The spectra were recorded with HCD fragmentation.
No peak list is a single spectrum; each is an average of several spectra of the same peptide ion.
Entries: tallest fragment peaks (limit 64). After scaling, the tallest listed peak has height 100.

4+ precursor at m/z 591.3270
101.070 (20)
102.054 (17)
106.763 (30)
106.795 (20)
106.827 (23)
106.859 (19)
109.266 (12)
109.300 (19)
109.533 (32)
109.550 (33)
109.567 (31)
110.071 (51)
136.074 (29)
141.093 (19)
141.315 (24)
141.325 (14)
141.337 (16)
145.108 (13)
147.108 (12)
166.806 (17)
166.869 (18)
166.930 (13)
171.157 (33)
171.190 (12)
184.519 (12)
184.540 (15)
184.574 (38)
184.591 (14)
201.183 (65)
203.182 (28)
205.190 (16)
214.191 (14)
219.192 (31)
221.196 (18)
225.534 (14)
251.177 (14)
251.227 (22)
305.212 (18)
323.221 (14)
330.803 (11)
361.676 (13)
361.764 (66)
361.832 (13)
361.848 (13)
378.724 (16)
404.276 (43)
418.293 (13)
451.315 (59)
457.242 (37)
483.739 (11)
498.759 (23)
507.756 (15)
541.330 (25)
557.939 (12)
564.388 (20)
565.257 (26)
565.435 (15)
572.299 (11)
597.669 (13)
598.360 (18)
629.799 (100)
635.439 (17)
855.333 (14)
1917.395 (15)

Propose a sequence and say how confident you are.
[+304.2054]-VHGWETEDVEQIAIK[+304.2054] [confident, 99%]

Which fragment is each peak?
629.799: b8++, 451.315: y1, 110.071: imm(H), 404.276: b1, 457.242: b5++, 541.330: b2, 498.759: b6-H2O++, 101.070: imm(Q), 564.388: y2, 305.212: whole tag, 598.360: b3, 635.439: y3, 102.054: imm(E), 507.756: b6++, 572.299: b7++

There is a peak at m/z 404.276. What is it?
At m/z 404.276: b1, corresponding to the first residue (V), charge 1+.

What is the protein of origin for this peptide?
Adenosine kinase 2 (ADK2, Q9LZG0), residues 233 to 247.

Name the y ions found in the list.
y1, y2 and y3.